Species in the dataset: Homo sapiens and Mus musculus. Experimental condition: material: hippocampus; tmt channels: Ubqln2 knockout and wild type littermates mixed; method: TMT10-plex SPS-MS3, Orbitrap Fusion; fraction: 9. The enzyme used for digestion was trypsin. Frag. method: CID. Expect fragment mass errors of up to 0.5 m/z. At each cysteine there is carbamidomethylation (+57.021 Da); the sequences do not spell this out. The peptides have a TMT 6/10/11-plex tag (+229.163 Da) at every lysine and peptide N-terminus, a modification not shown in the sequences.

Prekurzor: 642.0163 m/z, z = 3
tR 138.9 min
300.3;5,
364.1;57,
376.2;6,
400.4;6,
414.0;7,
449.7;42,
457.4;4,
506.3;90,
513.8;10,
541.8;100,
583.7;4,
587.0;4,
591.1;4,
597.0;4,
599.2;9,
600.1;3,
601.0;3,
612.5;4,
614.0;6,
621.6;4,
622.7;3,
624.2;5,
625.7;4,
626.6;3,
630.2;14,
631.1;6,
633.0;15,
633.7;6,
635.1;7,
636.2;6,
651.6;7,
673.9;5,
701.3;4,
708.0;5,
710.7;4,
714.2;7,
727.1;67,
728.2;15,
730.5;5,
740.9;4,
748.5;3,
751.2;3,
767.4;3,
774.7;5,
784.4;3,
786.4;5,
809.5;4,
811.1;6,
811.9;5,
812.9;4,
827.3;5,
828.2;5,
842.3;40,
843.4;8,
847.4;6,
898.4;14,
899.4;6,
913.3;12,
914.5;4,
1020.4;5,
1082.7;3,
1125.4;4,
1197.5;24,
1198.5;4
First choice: SLGLNLALADPPENDR
Confidence: secure
Modifications: only the fixed ones; Elemental formula: C80[13C]4H139N22[15N]O28; Calculated mass: 1923.0264 Da; Cleavages seen: 7 of 15; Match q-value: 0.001; Protein: VPS35 endosomal protein-sorting factor-like (Vps35l, Q8BWQ6); Position in protein: 467-482; Species: Mus musculus; Order not shown by the fragments: S1-N5, P12-R16
Labelled peaks:
- y6^2, 364.1
- b7^2, 449.7
- b8^2, 506.3
- y9^2, 513.8
- b9^2, 541.8
- b10^2, 599.2
- y5, 630.2
- y5 iso1, 631.1
- b5, 714.2
- y6, 727.1
- y6 iso1, 728.2
- b6, 827.3
- y7, 842.3
- y7 iso1, 843.4
- b7, 898.4
- b7 iso1, 899.4
- y8, 913.3
- b9, 1082.7
- b10, 1197.5
- b10 iso1, 1198.5